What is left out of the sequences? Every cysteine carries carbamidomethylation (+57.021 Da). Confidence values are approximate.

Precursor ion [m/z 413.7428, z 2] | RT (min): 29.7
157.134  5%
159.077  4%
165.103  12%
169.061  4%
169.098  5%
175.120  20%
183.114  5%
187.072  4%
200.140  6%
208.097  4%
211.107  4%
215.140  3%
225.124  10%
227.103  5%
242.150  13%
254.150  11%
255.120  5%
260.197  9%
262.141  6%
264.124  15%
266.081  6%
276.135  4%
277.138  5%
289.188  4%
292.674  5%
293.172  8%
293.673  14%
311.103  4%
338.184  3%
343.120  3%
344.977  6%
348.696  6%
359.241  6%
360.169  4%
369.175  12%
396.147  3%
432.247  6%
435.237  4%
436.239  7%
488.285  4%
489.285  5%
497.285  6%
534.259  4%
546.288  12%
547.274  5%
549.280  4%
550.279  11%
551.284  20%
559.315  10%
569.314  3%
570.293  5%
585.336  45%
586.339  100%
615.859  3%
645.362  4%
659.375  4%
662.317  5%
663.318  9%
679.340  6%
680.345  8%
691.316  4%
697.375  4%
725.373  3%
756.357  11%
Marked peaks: 175.12 [y1 +R]; 359.24 [y3 +IA]; 488.29 [y4 +E]; 585.34 [y5 +P]; 293.17 [y5++]; 242.15 [b2 +LQ]; 225.12 [b2-NH3]
Assignment: LQPEIAR - 80% / anything else - 20%
Precursor neutral mass: 825.471 Da

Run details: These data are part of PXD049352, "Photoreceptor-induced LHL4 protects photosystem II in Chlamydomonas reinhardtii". Origin (species): Chlamydomonas reinhardtii. Proteins were subjected to digestion with trypsin. Measured on Orbitrap Exploris 480.